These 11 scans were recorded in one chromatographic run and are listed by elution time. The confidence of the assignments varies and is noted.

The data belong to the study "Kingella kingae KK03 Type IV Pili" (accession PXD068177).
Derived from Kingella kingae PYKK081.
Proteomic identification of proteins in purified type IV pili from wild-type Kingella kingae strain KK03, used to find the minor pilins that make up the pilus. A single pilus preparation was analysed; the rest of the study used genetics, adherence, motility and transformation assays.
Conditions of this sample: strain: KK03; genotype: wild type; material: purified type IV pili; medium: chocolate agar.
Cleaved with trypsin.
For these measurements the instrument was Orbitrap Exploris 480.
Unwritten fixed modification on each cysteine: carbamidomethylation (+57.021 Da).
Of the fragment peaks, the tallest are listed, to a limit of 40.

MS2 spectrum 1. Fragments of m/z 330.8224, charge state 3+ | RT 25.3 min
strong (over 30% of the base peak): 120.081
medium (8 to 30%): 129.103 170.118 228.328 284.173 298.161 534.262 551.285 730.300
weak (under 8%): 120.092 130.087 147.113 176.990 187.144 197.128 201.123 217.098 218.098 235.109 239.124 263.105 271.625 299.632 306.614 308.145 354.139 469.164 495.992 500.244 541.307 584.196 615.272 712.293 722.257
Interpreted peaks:
120.081	immonium F
129.103	y1-H2O
130.087	y1-NH3
147.113	y1
235.109	int FD-CO
263.105	int FD
284.173	y2
299.632	y5-NH3++
308.145	y5++
354.139	int TDH
500.244	y4
615.272	y5
712.293	y6-H2O
730.300	y6
Interpretation: IFDDTDHK 0.99

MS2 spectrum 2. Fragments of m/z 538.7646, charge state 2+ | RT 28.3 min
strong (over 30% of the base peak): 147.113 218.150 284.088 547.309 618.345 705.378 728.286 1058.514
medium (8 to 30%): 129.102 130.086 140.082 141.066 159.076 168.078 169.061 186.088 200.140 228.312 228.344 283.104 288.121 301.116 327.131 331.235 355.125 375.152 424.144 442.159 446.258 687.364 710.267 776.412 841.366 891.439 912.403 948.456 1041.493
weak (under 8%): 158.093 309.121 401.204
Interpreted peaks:
129.102	y1-H2O
130.086	y1-NH3
141.066	int AS-H2O
147.113	y1
158.093	a2
159.076	int AS
168.078	b2-H2O
169.061	b2-NH3
186.088	b2
200.140	y2-H2O
218.150	y2
283.104	b3-H2O
284.088	b3-NH3
288.121	int ATD
301.116	b3
331.235	y3
355.125	b4-NH3
375.152	int SATD
401.204	int ATDL
442.159	b5-NH3
446.258	y4
547.309	y5
618.345	y6
687.364	y7-H2O
705.378	y7
728.286	b8-H2O
776.412	y8
841.366	b9-H2O
891.439	y9
912.403	b10-H2O
948.456	y10
Interpretation: QGDASATDLAK 0.99

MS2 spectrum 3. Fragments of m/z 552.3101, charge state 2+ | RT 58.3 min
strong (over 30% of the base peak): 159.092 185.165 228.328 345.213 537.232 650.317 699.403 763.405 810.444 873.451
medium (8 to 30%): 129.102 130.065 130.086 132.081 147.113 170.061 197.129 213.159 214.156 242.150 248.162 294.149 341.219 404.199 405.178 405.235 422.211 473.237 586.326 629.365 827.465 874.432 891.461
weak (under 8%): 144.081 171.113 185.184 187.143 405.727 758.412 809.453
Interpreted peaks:
129.102	y1-H2O
130.086	y1-NH3
147.113	y1
185.165	a2
213.159	b2
214.156	int IQ-CO
242.150	int IQ
294.149	y2
341.219	b3
404.199	y3-H2O
405.178	y3-NH3
422.211	y3
473.237	y4-CH4SO
537.232	y4
650.317	y5
699.403	y6-CH4SO
763.405	y6
827.465	y7-CH4SO
873.451	y7-H2O
874.432	y7-NH3
891.461	y7
Interpretation: VIQLLDQM(ox)K 0.99

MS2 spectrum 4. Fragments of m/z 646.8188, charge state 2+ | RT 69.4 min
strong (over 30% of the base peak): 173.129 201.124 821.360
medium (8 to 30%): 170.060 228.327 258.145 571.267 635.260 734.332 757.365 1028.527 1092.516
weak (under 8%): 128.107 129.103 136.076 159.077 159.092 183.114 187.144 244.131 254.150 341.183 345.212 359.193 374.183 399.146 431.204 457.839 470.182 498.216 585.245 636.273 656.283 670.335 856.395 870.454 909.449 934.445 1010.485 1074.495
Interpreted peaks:
159.077	int GT
173.129	a2
183.114	b2-H2O
201.124	b2
244.131	int SVG
258.145	b3
341.183	b4-H2O
359.193	b4
374.183	y3
399.146	int GM(ox)GH
431.204	y4
571.267	y6-CH4SO
635.260	y6
670.335	y7-CH4SO
734.332	y7
757.365	y8-CH4SO
821.360	y8
870.454	y9-CH4SO
934.445	y9
1092.516	y11
Interpretation: TVGTLSVGM(ox)GHAF 0.99

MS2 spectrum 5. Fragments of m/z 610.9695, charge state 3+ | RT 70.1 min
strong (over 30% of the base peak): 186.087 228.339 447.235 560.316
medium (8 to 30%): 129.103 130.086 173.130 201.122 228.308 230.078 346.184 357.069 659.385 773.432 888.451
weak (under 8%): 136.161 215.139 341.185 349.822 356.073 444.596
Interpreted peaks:
173.130	int LS-CO
186.087	b2
201.122	int LS
215.139	int IT
230.078	int ND
346.184	y3
447.235	y4
560.316	y5
659.385	y6
773.432	y7
888.451	y8
Interpretation: ANLSGTGNDLDNVITGNR 0.90

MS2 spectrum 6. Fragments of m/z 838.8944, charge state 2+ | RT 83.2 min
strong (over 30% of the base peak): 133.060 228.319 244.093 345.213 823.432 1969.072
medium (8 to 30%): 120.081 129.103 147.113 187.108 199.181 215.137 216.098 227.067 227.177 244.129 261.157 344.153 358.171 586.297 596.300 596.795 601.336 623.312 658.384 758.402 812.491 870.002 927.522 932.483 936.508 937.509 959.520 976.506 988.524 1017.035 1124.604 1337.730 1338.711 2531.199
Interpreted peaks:
120.081	immonium F
216.098	a2
227.067	b2-NH3
244.093	b2
976.506	y7
Interpretation: QDRWDYFYQVTR 0.60

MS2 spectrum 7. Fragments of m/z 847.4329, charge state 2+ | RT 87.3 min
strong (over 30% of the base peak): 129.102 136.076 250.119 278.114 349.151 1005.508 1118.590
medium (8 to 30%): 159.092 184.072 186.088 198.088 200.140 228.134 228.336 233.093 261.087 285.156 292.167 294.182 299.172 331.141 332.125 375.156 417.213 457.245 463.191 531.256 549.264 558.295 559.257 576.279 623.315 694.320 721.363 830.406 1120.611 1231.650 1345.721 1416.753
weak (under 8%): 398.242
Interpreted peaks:
136.076	immonium Y
186.088	int AN
200.140	int NI-CO
228.134	int NI
250.119	a2
261.087	b2-NH3
278.114	b2
285.156	int GVQ
292.167	int YK
294.182	y2
299.172	int ANI
331.141	b3-H2O
332.125	b3-NH3
349.151	b3
398.242	int NILG
457.245	y3
463.191	b4
558.295	y4
559.257	b5-NH3
576.279	b5
721.363	y5
1005.508	y8
1118.590	y9
1345.721	y11
1416.753	y12
Interpretation: NYANILGVQYTYKF 0.99

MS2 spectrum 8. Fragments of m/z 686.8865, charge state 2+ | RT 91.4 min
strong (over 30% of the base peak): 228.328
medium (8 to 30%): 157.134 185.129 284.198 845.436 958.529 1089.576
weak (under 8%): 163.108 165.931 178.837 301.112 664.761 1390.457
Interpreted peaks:
157.134	a2
185.129	b2
284.198	b3
845.436	y7
958.529	y8
1089.576	y9
Interpretation: ALVMLNDLGWIK 0.90

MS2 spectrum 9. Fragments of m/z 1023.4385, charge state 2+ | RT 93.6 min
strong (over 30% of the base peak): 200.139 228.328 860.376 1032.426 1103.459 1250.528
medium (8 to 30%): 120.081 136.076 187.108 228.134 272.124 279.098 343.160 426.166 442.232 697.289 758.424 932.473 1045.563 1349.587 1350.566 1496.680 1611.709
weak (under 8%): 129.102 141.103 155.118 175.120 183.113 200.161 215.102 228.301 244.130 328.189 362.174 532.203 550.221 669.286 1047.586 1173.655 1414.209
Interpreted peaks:
120.081	immonium F
136.076	immonium Y
175.120	y1
244.130	a3
272.124	b3
279.098	int YD
362.174	int DFV
426.166	int YDF
532.203	b5-H2O
550.221	b5
697.289	b6
860.376	y7
1032.426	y9
1103.459	y10
1250.528	y11
1349.587	b12
1496.680	y13
1611.709	y14
Interpretation: DGVYDFVFAGDYGGNMYR 0.99

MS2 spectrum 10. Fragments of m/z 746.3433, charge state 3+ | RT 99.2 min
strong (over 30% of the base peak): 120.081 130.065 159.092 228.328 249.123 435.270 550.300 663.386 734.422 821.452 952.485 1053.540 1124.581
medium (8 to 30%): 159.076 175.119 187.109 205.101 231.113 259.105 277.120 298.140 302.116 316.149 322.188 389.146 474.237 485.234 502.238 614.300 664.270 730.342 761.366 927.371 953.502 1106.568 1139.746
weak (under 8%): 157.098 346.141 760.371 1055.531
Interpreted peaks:
120.081	immonium F
159.076	int SA
159.092	immonium W
175.119	y1
249.123	a2
259.105	b2-H2O
277.120	b2
322.188	y2
346.141	b3-H2O
435.270	y3
550.300	y4
663.386	y5
664.270	b6-H2O
734.422	y6
821.452	y7
927.371	b8
952.485	y8
1053.540	y9
1106.568	y10-H2O
1124.581	y10
Interpretation: EFSGNFMNWATMSAIDIFR 0.99

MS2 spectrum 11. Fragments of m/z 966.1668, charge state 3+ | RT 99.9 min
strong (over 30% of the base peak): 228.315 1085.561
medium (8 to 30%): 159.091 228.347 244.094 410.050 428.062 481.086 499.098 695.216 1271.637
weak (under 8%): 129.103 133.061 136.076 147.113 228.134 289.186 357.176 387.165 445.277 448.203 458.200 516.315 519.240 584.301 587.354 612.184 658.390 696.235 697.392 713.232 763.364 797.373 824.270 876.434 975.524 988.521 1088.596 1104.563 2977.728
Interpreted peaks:
129.103	y1-H2O
147.113	y1
228.134	b2
448.203	y4
519.240	y5
584.301	b5
697.392	b6
763.364	y7
876.434	y8
975.524	y9
1104.563	y10
Interpretation: LNVEQIPAELDSQIELEVLMIADGEK 0.90